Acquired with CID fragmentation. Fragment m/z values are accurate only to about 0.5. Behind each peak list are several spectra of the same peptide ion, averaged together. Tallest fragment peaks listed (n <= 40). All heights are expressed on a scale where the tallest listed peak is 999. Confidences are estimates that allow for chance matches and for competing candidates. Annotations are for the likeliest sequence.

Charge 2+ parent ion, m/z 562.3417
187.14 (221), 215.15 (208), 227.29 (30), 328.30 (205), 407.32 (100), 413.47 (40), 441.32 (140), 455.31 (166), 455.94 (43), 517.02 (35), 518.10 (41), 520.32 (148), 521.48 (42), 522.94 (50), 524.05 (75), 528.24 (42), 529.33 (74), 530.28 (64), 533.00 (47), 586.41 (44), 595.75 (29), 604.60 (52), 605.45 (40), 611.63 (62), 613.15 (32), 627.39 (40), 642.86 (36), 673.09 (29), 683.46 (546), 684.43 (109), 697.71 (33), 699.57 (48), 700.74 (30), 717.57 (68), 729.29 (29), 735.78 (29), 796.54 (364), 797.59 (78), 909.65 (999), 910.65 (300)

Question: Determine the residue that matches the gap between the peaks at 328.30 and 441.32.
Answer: Observed 113.02, residue mass 113.08, matched to leucine or isoleucine (L/I).

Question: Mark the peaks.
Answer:
407.32,y3
520.32,y4
683.46,y5
796.54,y6
909.65,y7
455.31,y7++
215.15,b2
328.30,b3
441.32,b4
717.57,b6
586.41,b5-H2O
699.57,b6-H2O
187.14,a2
413.47,a4
521.48,y4 isotope
684.43,y5 isotope
797.59,y6 isotope
910.65,y7 isotope

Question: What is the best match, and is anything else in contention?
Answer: TILIYIPYK
Posterior probability: 99%

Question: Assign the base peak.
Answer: At m/z 909.65 the ion is y7, which denotes the last 7 residues (LIYIPYK), charge 1+.